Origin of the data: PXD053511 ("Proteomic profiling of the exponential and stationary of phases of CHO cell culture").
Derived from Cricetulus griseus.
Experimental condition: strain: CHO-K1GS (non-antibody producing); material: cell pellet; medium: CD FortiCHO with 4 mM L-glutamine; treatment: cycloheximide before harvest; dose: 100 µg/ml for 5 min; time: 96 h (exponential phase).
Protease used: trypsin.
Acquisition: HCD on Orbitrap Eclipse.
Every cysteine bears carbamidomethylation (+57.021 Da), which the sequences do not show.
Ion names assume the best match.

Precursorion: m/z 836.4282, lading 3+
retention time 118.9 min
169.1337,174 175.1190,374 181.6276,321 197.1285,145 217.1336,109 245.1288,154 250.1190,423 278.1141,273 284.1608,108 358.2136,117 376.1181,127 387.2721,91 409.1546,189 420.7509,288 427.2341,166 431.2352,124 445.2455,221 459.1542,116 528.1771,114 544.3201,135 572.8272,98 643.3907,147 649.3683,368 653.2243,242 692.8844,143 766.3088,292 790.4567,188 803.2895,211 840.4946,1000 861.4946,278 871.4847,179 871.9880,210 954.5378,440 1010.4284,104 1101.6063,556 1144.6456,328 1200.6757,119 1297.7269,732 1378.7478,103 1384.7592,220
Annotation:
mz,ion
175.12,y1 +R
387.27,y3 +LV
840.49,y7
420.75,y7++
954.54,y8 +N
1101.61,y9 +F
1200.68,y10 +V
1297.73,y11 +P
649.37,y11++
1384.76,y12 +S
692.88,y12++
871.48,y15++ +PFL
278.11,b2 +NY
409.15,b3 +M
653.22,b5 +ED
766.31,b6 +I
1010.43,b8 +PF
250.12,a2
169.13,internal-PV-CO
197.13,internal-PV
217.13,internal-PF-CO
245.13,internal-PF
284.16,internal-SPV
358.21,internal-IPF
376.12,internal-MED
445.25,internal-PFLS
871.99,y15++ 13C
Matches:
- NYMEDIPFLSPVFNPQEVLVR - secure
Theoretical neutral mass: 2506.2566 Da | Explained intensity: 76% | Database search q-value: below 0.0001 | Measured neutral mass: 2506.263 Da | Order taken from the database: N1-Y2, E4-D5, P7-F8, P15-V18, L19-V20